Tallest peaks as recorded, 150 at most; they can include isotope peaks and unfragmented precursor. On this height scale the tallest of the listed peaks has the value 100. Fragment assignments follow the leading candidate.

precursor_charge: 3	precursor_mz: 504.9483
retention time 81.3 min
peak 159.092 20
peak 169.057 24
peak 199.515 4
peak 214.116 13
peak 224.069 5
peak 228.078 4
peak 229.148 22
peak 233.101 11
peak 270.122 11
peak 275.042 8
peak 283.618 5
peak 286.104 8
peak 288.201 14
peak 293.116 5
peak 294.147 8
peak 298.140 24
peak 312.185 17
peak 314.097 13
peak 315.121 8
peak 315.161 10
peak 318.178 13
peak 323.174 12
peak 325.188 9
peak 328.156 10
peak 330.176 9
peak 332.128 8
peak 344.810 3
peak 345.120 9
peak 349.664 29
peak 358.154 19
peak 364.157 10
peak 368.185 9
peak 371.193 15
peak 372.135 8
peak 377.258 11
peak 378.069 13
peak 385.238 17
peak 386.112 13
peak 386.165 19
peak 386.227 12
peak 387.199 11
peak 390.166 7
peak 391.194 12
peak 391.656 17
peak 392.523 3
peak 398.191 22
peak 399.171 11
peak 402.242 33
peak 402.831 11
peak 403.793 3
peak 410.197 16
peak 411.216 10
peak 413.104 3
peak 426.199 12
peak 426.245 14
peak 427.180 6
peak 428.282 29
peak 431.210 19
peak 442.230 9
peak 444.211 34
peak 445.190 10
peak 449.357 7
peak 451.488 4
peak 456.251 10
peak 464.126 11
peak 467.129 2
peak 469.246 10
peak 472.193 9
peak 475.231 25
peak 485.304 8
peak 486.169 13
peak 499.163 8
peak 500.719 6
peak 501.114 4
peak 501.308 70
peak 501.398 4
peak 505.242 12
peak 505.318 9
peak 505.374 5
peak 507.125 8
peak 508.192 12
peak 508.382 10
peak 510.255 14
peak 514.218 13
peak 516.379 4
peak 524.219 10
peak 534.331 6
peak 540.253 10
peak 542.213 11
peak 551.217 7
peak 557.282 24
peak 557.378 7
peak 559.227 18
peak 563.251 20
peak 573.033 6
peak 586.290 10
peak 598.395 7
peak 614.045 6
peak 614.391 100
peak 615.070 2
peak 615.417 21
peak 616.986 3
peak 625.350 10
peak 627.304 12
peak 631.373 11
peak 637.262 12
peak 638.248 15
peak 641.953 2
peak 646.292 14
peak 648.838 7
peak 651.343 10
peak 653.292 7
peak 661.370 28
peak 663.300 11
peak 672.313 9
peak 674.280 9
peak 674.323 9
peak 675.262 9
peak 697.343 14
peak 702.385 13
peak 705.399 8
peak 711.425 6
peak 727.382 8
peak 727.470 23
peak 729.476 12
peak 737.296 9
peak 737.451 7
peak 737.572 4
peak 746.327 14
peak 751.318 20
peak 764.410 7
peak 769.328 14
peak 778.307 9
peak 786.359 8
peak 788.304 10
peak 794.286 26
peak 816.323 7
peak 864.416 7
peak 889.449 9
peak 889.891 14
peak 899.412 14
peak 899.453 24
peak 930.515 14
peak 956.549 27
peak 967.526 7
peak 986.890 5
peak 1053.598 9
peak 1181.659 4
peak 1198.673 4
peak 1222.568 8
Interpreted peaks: 288.201 -> y2+ +LR; 402.242 -> y3+ +N; 501.308 -> y4+ +V; 614.391 -> y5+ +L; 727.470 -> y6+ +I; 956.549 -> y8+ +DN; 1198.673 -> y10+ +EI; 315.161 -> b3+ +LNS; 444.211 -> b4+ +E; 557.282 -> b5+ +I; 672.313 -> b6+ +D; 786.359 -> b7+ +N; 899.453 -> b8+ +I; 1181.659 -> y10-NH3+; 298.140 -> b3-NH3+; 426.199 -> b4-H2O+; 427.180 -> b4-NH3+; 540.253 -> b5-NH3+; 769.328 -> b7-NH3+; 445.190 -> int SEID
Rank 1: LNSEIDNILVNLR
Estimated probability: 99%
Not ruled out: none in contention
Modifications: none
Chemical formula: C65H113N19O22
Calculated mass: 1511.8308 Da
Mass error: -5.1 ppm
Bond coverage: 9 of 12
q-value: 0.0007
Organism: Rattus norvegicus
Precursor neutral mass: 1511.823 Da

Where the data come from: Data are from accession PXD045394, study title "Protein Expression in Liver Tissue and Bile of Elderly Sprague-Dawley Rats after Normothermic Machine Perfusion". Source species: Rattus norvegicus. The study asks how donor age affects liver graft quality during normothermic ex vivo machine perfusion. Livers from 3- and 12-month-old rats were either perfused for 6 hours at 37 °C or kept in static cold storage as reference (6 per group). Liver tissue and bile after perfusion were analysed by label-free proteomics. The sample: strain: Sprague-Dawley; material: liver tissue. Protease: trypsin. MS used: impact II.